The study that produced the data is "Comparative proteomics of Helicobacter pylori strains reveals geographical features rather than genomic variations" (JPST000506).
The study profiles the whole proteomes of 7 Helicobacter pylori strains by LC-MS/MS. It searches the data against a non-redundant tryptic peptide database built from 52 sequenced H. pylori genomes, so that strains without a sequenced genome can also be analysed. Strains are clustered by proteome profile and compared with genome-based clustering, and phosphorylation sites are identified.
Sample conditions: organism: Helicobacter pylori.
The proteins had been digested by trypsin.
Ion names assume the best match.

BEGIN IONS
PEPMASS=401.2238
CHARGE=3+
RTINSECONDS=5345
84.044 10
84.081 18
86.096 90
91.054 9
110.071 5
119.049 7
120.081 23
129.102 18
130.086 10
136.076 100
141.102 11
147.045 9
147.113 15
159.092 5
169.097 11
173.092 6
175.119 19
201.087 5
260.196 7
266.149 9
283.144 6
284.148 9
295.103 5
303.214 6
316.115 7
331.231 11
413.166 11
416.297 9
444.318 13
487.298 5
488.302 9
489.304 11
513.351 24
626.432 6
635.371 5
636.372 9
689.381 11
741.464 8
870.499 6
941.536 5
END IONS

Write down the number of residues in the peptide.
Number of residues: 10.

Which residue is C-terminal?
R, that is, arginine.

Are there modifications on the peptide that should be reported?
No reportable modification.

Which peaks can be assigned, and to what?
175.119 y1 +R, 303.214 y2 +K, 416.297 y3 +I, 513.351 y4 +P, 626.432 y5 +L, 741.464 y6 +D, 870.499 y7 +E, 941.536 y8 +A, 141.102 int(PA-CO), 169.097 int(PA), 173.092 int(AE-CO), 201.087 int(AE), 316.115 int(AED), 413.166 int(PAED), 84.044 imm(E-H2O), 84.081 imm(K-NH3), 86.096 imm(L/I), 136.076 imm(Y)

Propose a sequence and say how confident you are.
YPAEDLPIKR
Match confidence: very strong

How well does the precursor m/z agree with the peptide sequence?
The m/z should be 401.2240 in theory, so the error is -0.6 ppm.

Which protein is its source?
Membrane protein (AA977_01230, A0A1A9HD19, Helicobacter pylori), residues 188 to 197; number of other genes with the same peptide: 16.